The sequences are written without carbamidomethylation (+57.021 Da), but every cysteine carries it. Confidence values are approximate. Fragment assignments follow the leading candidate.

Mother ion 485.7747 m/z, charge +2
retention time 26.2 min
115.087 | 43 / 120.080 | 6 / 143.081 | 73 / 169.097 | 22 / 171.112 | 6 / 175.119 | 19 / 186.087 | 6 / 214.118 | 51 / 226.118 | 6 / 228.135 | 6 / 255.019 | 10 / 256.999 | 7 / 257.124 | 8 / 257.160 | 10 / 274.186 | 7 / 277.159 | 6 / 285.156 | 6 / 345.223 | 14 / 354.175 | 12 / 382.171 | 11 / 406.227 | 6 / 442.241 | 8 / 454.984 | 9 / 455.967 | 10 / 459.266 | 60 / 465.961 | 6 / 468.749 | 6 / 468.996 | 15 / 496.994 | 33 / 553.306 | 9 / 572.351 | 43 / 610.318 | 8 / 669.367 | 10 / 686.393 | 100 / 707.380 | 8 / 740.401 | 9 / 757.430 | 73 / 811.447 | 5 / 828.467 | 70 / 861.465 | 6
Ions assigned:
- 175.119: y1
- 274.186: y2
- 345.223: y3
- 459.266: y4
- 572.351: y5
- 686.393: y6
- 757.430: y7
- 828.467: y8
- 143.081: b2
- 214.118: b3
- 285.156: b4
- 257.160: y2-NH3
- 442.241: y4-NH3
- 669.367: y6-NH3
- 740.401: y7-NH3
- 811.447: y8-NH3
- 406.227: y8-NH3++
- 382.171: b5-NH3
- 115.087: a2
- 171.112: AV internal
- 186.087: AN internal
- 228.135: NL internal
- 257.124: AAN internal
Leading candidate: AAAANLNAVR (secure)
Modified residues: none
Bond coverage: 8 of 9
Taxon: Homo sapiens
Stretches of unproven order: none

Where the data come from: Sample species: Homo sapiens. Ions fragmented via HCD.